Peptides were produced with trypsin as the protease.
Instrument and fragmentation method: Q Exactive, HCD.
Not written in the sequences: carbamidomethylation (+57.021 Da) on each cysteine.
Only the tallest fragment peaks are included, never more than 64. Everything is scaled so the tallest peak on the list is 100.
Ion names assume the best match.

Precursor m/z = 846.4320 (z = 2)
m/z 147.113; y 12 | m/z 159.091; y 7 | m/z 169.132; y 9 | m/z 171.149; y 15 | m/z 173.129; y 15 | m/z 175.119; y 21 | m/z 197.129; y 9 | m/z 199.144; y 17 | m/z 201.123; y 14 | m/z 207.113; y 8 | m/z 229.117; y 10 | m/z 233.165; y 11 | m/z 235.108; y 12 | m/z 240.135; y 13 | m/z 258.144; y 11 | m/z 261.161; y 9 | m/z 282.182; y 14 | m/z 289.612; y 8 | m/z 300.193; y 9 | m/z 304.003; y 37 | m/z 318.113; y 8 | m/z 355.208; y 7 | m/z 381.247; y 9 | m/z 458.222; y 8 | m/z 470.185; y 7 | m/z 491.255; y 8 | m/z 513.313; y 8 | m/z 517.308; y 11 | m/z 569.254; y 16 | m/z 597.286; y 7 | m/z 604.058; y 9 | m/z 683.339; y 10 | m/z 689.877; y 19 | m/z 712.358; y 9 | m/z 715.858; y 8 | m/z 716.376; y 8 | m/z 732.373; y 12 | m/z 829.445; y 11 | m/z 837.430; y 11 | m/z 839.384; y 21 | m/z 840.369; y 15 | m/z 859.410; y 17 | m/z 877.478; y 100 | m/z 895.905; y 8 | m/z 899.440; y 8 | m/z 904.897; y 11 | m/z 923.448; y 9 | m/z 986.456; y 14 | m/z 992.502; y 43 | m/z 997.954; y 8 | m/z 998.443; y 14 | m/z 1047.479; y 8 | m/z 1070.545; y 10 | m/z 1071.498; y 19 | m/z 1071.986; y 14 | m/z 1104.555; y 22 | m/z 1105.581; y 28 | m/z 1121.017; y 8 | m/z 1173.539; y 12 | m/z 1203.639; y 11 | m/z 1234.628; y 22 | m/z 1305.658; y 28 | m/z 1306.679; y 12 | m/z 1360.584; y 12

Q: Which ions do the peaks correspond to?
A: y_7 (877.478) | y_8 (992.502) | y_9 (1105.581) | y_11 (1305.658) | y_10 (1234.628) | y_1 (175.119) | b_6-H2O (569.254) | b_3-H2O (240.135) | precursor-H2O^2 (837.430) | b_3 (258.144) | b_5 (458.222)

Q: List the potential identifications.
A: GTVEAELDPVEYTLR
P(correct): 99%

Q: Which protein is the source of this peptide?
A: Ribonuclease P protein subunit p20 (POP7, Q0II25), residues 9 to 23.

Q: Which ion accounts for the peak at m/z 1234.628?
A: At m/z 1234.628: y_10, corresponding to the last 10 residues (ELDPVEYTLR), charge 1+.